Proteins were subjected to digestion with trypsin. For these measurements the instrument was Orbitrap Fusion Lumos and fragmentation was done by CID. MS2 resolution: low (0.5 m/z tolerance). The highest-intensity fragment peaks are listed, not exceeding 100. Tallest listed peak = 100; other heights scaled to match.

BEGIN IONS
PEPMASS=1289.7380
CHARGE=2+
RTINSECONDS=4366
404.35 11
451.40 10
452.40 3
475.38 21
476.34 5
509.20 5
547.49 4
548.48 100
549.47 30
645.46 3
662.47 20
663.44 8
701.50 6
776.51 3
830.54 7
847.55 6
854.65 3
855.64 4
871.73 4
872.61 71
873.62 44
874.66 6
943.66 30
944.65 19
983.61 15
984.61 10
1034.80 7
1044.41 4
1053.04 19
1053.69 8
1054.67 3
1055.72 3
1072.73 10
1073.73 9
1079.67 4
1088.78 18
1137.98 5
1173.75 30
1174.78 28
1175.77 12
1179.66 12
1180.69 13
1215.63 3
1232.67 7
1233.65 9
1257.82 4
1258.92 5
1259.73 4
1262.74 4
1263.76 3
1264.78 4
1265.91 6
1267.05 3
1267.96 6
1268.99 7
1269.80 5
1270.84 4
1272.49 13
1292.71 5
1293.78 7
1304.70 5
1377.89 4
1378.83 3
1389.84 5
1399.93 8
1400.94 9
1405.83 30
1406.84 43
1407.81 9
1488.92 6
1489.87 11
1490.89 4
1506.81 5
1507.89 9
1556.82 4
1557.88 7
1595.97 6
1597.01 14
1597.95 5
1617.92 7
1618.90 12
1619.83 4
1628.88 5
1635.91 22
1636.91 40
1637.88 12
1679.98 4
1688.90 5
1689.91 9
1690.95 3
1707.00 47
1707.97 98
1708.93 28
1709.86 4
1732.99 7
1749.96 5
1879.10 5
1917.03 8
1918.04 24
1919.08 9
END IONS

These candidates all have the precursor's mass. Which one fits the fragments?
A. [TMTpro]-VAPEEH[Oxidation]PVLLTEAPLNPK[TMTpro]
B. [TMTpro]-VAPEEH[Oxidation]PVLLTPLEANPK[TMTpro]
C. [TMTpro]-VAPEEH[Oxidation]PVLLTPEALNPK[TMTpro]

Answer A: [TMTpro]-VAPEEH[Oxidation]PVLLTEAPLNPK[TMTpro]. Count the b and y ions that match: 23 for A, 19 for B and 20 for C.

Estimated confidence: strong
Annotation: 404.35 is b1+; 451.40 is y1+; 452.40 is y1+ isotope; 475.38 is b2+; 476.34 is b2+ isotope; 548.48 is y2+; 549.47 is y2+ isotope; 645.46 is y3-NH3+; 662.47 is y3+; 663.44 is y3+ isotope; 701.50 is b4+; 830.54 is b5+; 854.65 is y5-H2O+; 855.64 is y5-NH3+; 872.61 is y5+; 873.62 is y5+ isotope; 943.66 is y6+; 944.65 is y6+ isotope; 983.61 is b6+; 984.61 is b6+ isotope; 1072.73 is y7+; 1173.75 is y8+; 1174.78 is y8+ isotope; 1179.66 is b8+; 1264.78 is a9+; 1292.71 is b9+; 1377.89 is a10+; 1399.93 is y10+; 1405.83 is b10+; 1488.92 is b11-H2O+; 1506.81 is b11+; 1595.97 is y12+; 1617.92 is b12-H2O+; 1635.91 is b12+; 1688.90 is b13-H2O+; 1707.00 is b13+; 1917.03 is b15+